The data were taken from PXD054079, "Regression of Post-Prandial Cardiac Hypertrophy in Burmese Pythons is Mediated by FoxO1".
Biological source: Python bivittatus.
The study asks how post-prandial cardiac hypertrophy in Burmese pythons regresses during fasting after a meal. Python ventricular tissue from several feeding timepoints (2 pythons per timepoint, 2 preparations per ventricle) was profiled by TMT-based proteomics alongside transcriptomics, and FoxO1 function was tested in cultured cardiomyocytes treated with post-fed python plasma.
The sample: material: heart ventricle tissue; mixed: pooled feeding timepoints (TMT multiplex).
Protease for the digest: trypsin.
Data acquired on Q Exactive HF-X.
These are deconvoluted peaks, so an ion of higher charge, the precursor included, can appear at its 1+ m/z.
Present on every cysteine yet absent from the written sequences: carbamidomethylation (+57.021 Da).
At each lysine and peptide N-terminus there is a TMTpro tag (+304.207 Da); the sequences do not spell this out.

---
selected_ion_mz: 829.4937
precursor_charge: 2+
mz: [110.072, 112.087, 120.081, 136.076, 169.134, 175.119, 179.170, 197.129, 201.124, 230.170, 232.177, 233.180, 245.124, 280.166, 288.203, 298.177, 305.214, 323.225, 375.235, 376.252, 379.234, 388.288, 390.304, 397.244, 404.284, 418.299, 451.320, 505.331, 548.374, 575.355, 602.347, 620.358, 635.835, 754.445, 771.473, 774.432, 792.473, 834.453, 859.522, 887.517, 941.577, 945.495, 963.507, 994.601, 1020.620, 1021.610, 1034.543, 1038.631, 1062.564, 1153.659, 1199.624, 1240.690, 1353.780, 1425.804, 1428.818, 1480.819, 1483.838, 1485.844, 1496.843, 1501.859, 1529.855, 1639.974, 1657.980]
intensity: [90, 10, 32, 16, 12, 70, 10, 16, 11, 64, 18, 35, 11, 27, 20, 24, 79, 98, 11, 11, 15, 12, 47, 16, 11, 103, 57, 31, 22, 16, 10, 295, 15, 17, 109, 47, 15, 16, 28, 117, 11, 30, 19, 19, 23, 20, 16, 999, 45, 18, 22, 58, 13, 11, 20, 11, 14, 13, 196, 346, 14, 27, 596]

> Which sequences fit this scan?
#1 LSDPGIPVTVLSR: 99%

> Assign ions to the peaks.
112.09,imm R-NH3
169.13,internal PV-CO
175.12,y1
197.13,internal PV
201.12,internal VT
245.12,y2-NH3
280.17,internal PVT-H2O
298.18,internal PVT
305.21,whole tag
375.24,y3
390.30,a1
397.24,internal PVTV
418.30,b1
505.33,b2
575.36,y5
602.35,b3-H2O
620.36,b3
754.45,y7-NH3
771.47,y7
774.43,b5
859.52,a6
887.52,b6
941.58,y9
1020.62,y10-H2O
1021.61,y10-NH3
1038.63,y10
1153.66,y11
1240.69,y12
1657.98,prec